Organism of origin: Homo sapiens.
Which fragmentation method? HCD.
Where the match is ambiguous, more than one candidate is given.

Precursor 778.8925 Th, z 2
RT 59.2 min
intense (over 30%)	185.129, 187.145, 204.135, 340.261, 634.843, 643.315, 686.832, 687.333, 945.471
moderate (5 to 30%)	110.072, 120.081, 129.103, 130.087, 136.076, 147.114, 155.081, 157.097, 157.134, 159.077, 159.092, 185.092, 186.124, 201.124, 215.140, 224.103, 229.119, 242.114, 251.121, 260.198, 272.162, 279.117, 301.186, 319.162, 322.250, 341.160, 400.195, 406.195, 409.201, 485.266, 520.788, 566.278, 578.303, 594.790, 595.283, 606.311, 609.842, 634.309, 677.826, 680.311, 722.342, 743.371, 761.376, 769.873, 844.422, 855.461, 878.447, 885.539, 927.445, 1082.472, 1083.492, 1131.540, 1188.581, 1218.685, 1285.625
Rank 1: LASPGWTTHSISDGK [0.99]
Backbone bonds with an ion: 12 of 14
Protein match: Prostaglandin reductase 1 (PTGR1, Q14914)
Location: 86-100
Protein's organism: Homo sapiens
Observed mass: 1555.770 Da
Peak assignments:
immonium H: 110.072
y1-H2O: 129.103
y1-NH3: 130.087
y1: 147.114
internal PG: 155.081
internal SP-CO: 157.097
a2: 157.134
internal AS: 159.077
immonium W: 159.092
internal SP: 185.092
b2: 185.129
y2-H2O: 186.124
internal SI: 201.124
y2: 204.135
internal SPG-H2O: 224.103
internal SPG: 242.114
b3: 272.162
y3: 319.162
internal PGW: 341.160
y4: 406.195
y10++: 566.278
y11++: 594.790
y6: 606.311
y12-H2O++: 634.309
y12++: 643.315
y13-H2O++: 677.826
y13++: 686.832
y13++ isotope: 687.333
y7: 743.371
y8: 844.422
y9: 945.471
y10: 1131.540
y11: 1188.581
y12: 1285.625